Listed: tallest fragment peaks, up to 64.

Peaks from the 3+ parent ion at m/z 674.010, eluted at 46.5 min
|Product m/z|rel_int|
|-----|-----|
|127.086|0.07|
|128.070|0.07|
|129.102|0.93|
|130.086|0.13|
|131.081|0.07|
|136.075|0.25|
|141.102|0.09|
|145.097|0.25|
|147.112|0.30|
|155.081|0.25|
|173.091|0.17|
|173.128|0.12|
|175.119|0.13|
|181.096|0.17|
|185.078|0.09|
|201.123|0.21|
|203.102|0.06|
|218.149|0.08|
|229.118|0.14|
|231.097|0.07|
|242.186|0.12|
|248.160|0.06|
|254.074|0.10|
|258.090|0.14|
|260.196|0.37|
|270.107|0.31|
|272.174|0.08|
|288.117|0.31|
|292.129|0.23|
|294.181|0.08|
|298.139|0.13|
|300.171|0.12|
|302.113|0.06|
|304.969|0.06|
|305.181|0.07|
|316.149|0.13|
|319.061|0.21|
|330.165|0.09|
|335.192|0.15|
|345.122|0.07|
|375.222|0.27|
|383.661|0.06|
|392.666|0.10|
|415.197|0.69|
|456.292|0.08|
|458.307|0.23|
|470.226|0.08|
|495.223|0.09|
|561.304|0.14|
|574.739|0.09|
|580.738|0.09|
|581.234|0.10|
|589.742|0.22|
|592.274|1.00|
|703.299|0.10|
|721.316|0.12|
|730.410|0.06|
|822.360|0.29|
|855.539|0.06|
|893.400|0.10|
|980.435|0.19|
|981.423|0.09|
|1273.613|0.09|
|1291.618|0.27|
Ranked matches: {"ATDLSLKPTLSATEPC[Carbamidomethyl]STK": "99%"}
PTMs: carbamidomethylation on C16
Elemental formula: C85H146N22O32S
Intensity explained: 50%
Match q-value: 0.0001
Measured neutral mass: 2019.008 Da
Residues whose order the peaks leave open: A1-T2, L4-K7, P8-L10
Fragment matches: [(592.274, "y5"), (129.102, "y1-H2O"), (270.107, "b3-H2O"), (288.117, "b3"), (147.112, "y1"), (822.360, "y7"), (1291.618, "y12"), (145.097, "a2"), (155.081, "b2-H2O"), (980.435, "y9"), (173.091, "b2"), (335.192, "y3"), (130.086, "y1-NH3"), (316.149, "internal DLS"), (298.139, "internal DLS-H2O"), (721.316, "y6"), (703.299, "y6-H2O"), (893.400, "y8"), (1273.613, "y12-H2O"), (495.223, "y4"), (330.165, "internal TDL"), (470.226, "b5-H2O"), (345.122, "internal PC[Carbamidomethyl]S"), (248.160, "y2")]

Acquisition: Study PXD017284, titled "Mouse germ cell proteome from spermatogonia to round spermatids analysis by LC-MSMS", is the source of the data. Derived from Mus musculus. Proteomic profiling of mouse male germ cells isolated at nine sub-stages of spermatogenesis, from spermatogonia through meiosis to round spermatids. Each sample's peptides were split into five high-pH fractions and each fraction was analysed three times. Lysis in urea/thiourea/SDS buffer, DTT reduction, IAM alkylation, trypsin digestion; high-pH reversed-phase fractionation into five fractions; Ultimate 3000 nanoLC with Q Exactive HF data-dependent MS/MS. The sample: material: male germ cells; fraction: fraction 3. Protein digestion was performed with trypsin. Instrument: Q Exactive HF; fragmentation: HCD.